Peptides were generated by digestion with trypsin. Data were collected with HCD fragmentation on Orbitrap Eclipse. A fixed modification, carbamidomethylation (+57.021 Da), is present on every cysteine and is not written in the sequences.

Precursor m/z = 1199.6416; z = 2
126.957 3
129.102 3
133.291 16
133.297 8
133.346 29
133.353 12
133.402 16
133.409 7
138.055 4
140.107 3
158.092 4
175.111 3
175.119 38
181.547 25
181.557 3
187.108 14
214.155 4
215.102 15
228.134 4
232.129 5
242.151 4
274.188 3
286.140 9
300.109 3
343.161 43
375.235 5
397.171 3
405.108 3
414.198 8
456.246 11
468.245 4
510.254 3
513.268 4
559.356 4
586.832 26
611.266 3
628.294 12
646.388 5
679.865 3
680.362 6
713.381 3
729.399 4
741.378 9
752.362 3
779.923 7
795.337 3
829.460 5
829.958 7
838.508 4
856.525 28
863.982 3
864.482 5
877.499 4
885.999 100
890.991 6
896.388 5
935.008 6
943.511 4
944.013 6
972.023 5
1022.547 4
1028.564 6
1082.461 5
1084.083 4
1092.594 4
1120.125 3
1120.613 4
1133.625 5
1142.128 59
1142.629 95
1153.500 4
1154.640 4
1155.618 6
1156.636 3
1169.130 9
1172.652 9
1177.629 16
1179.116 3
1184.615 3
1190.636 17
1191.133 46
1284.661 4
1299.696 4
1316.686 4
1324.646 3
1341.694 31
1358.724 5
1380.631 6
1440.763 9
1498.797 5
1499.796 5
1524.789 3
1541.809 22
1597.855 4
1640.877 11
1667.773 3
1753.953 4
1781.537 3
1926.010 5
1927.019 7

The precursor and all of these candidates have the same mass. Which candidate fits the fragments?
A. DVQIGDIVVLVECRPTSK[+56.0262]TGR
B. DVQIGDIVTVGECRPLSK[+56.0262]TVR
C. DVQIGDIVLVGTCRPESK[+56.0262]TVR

DVQIGDIVTVGECRPLSK[+56.0262]TVR, option B. The b and y ions that match come to 17 for A, 24 for B and 19 for C.

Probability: 90%
Marked peaks: y1-NH3+ = 158.09, y1+ = 175.12, a2+ = 187.11, int. QI-CO = 214.16, b2+ = 215.10, int. VQ = 228.13, int. QI = 242.15, y2+ = 274.19, int. IGD = 286.14, b3+ = 343.16, y3+ = 375.24, int. QIGD = 414.20, b4+ = 456.25, b5+ = 513.27, y4+ = 559.36, b6-NH3+ = 611.27, b6+ = 628.29, y5+ = 646.39, y11++ = 679.87, a7+ = 713.38, y12++ = 729.40, b7+ = 741.38, y13++ = 779.92, y14++ = 829.46, y14++ iso1 = 829.96, y7-H2O+ = 838.51, y7+ = 856.53, y15++ = 886.00, y16++ = 943.51, y16++ iso1 = 944.01, y17++ = 972.02, b10-H2O+ = 1022.55, y18++ = 1028.56, y19-NH3++ = 1084.08, y19++ = 1092.59, y20-NH3++ = 1133.63, y20++ = 1142.13, y20++ iso1 = 1142.63, y9-H2O+ = 1154.64, y9+ = 1172.65, precursor-H2O++ = 1190.64, precursor-NH3++ = 1191.13, y11-NH3+ = 1341.69, y11+ = 1358.72, y12-NH3+ = 1440.76, y13-NH3+ = 1541.81, y14-NH3+ = 1640.88, y15-NH3+ = 1753.95, y17-NH3+ = 1926.01, y17-NH3+ iso1 = 1927.02